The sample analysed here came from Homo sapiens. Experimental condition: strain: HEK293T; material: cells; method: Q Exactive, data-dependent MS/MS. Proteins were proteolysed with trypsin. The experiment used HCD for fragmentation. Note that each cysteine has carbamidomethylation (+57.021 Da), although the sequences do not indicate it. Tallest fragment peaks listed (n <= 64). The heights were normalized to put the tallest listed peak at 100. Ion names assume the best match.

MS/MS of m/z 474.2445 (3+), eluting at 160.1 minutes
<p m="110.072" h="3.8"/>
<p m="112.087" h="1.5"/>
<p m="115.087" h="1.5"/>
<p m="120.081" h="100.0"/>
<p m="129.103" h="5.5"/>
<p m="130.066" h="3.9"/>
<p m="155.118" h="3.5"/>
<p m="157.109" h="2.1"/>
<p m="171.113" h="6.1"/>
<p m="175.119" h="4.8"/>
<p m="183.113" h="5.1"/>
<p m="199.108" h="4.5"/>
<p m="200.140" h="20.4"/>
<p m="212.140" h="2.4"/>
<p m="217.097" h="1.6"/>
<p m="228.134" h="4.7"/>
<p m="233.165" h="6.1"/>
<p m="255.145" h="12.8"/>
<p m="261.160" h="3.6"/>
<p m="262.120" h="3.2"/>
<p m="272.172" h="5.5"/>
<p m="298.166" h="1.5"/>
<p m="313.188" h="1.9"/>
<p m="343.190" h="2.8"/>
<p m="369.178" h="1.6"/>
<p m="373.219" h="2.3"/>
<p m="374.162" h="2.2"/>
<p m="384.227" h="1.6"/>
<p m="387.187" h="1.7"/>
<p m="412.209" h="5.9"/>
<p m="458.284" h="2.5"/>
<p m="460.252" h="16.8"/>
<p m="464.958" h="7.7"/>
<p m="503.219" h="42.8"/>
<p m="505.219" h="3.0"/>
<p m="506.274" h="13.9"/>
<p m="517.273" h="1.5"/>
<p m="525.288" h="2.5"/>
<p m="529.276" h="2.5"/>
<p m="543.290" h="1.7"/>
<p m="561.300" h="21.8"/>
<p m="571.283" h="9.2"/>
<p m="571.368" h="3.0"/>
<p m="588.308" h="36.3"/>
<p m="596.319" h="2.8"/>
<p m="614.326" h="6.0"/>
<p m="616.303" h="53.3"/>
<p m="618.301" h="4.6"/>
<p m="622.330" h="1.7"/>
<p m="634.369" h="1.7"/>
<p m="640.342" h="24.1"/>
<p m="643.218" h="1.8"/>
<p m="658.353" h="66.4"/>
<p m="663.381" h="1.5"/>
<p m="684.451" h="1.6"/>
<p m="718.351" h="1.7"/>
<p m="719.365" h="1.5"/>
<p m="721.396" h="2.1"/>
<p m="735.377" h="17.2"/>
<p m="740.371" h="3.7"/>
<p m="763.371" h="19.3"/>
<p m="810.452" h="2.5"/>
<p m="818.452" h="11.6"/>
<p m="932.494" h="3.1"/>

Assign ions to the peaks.
imm. F 120.081 | y6 658.353 | b4 616.303 | b3 503.219 | a4 588.308 | y6-18 640.342 | y5 561.300 | b5 763.371 | a5 735.377 | y4 460.252 | y2-17 255.145 | int PT-28 171.113 | int LF-28 233.165 | y2 272.172 | y1 175.119 | int PT 199.108 | int LF 261.160 | b2 343.190 | y3 373.219 | y1-18 157.109 | y5-18 543.290 | int PTST 387.187 | imm. R-17 112.087

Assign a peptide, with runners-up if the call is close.
RWCLFPTSTPR (99%)

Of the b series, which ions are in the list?
b2, b3, b4 and b5.

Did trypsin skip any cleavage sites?
1 missed: after R1.